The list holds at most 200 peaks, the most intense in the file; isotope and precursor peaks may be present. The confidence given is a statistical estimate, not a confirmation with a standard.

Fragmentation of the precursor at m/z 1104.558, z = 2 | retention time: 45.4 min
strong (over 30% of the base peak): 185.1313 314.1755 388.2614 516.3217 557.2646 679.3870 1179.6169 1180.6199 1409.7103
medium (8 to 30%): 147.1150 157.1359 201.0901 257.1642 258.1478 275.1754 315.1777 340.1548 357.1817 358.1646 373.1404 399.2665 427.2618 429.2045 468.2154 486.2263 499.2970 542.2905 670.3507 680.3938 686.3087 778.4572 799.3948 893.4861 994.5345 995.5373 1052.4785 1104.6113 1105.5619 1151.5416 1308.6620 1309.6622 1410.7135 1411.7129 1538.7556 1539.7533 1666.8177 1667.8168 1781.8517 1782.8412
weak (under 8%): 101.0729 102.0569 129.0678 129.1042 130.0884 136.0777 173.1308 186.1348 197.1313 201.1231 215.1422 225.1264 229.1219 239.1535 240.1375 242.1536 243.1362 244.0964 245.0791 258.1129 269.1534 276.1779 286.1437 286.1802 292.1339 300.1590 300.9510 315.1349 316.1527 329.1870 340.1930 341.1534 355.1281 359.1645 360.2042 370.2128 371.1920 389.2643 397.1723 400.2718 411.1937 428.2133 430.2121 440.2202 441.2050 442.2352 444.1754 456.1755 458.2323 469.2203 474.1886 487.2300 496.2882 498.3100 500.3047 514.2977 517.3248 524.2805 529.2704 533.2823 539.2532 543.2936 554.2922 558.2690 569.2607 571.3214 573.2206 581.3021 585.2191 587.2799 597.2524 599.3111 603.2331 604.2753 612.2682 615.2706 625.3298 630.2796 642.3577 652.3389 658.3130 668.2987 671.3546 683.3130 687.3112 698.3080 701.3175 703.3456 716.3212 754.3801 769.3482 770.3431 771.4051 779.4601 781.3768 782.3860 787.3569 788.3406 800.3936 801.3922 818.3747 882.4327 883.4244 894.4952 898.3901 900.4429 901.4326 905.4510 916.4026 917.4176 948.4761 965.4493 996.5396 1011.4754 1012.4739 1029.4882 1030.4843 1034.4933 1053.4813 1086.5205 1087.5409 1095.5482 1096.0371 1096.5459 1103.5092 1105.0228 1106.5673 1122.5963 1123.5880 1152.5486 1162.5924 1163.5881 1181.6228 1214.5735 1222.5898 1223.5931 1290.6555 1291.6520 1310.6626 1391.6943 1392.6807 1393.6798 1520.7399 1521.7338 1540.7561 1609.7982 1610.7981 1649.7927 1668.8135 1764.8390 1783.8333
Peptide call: IAEIDGAETEGQTDVYQLQK 99%
PTMs: none | Theoretical neutral mass: 2207.0594 Da | Explained intensity: 75% | Cleavages seen: 18 of 19 | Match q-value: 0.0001 | Source protein: DNA-directed RNA polymerase subunit beta (rpoB, A0A1D2JV75) | Position in protein: 693-712 | Measured neutral mass: 2207.101 Da
Fragment annotation: Q immonium at 101.0729 | E immonium at 102.0569 | int. GA at 129.0678 | y1-H2O at 129.1042 | y1-NH3 at 130.0884 | Y immonium at 136.0777 | y1 at 147.1150 | a2 at 157.1359 | b2 at 185.1313 | b2 13C at 186.1348 | int. AE at 201.0901 | int. EI-CO at 215.1422 | int. EI-H2O at 225.1264 | int. ID at 229.1219 | int. QL at 242.1536 | int. EI at 243.1362 | int. DGA at 244.0964 | y2-H2O at 257.1642 | int. GAE at 258.1129 | y2-NH3 at 258.1478 | y2 at 275.1754 | y2 13C at 276.1779 | int. IDG at 286.1437 | a3 at 286.1802 | int. YQ at 292.1339 | b3 at 314.1755 | int. EGQ at 315.1349 | b3 13C at 315.1777 | int. TDV at 316.1527 | int. EID-H2O at 340.1548 | int. IDGA at 357.1817 | int. EID at 358.1646 | int. GAET at 359.1645 | int. QLQ at 370.2128 | int. DGAE at 373.1404 | y3 at 388.2614 | y3 13C at 389.2643 | a4 at 399.2665 | a4 13C at 400.2718 | b4 at 427.2618 | int. AEID at 429.2045 | int. AEID 13C at 430.2121 | y4-H2O at 498.3100 | y4-NH3 at 499.2970 | y4-NH3 13C at 500.3047 | a5 at 514.2977 | y4 at 516.3217 | y4 13C at 517.3248 | b5-H2O at 524.2805 | int. YQLQ at 533.2823 | b5 at 542.2905 | b5 13C at 543.2936 | a6 at 571.3214 | b6-H2O at 581.3021 | b6 at 599.3111 | a7 at 642.3577 | b7-H2O at 652.3389 | b7 at 670.3507 | b7 13C at 671.3546 | y5 at 679.3870 | y5 13C at 680.3938 | a8 at 771.4051 | y6 at 778.4572 | y6 13C at 779.4601 | b8-H2O at 781.3768 | b8-H2O 13C at 782.3860 | b8 at 799.3948 | b8 13C at 800.3936 | b8 13C2 at 801.3922 | b9-H2O at 882.4327 | y7 at 893.4861 | y7 13C at 894.4952 | b9 at 900.4429 | y8 at 994.5345 | y8 13C at 995.5373 | y8 13C2 at 996.5396 | b10-H2O at 1011.4754 | b10-H2O 13C at 1012.4739 | b10 at 1029.4882 | b10 13C at 1030.4843 | b11 at 1086.5205 | prec-H2O 2+ at 1095.5482 | y9 at 1122.5963 | y10-NH3 at 1162.5924 | y10-NH3 13C at 1163.5881 | y10 at 1179.6169 | y10 13C at 1180.6199 | y10 13C2 at 1181.6228 | b12 at 1214.5735 | y11-H2O at 1290.6555 | y11-H2O 13C at 1291.6520 | y11 at 1308.6620 | y11 13C at 1309.6622 | y11 13C2 at 1310.6626 | y12-H2O at 1391.6943 | y12-NH3 at 1392.6807 | y12-NH3 13C at 1393.6798 | y12 at 1409.7103 | y12 13C at 1410.7135 | y12 13C2 at 1411.7129 | y13-H2O at 1520.7399 | y13-NH3 at 1521.7338 | y13 at 1538.7556 | y13 13C at 1539.7533 | y13 13C2 at 1540.7561 | y14 at 1609.7982 | y14 13C at 1610.7981 | y15-NH3 at 1649.7927 | y15 at 1666.8177 | y15 13C at 1667.8168 | y15 13C2 at 1668.8135 | y16 at 1781.8517 | y16 13C at 1782.8412 | y16 13C2 at 1783.8333

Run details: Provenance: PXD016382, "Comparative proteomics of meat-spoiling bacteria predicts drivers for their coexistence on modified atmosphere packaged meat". Experimental condition: material: bacterial cells; medium: meat simulation medium; time: exponential growth phase. Digest: trypsin. The measurements used Q Exactive HF-X as the mass spectrometer and HCD for fragmentation.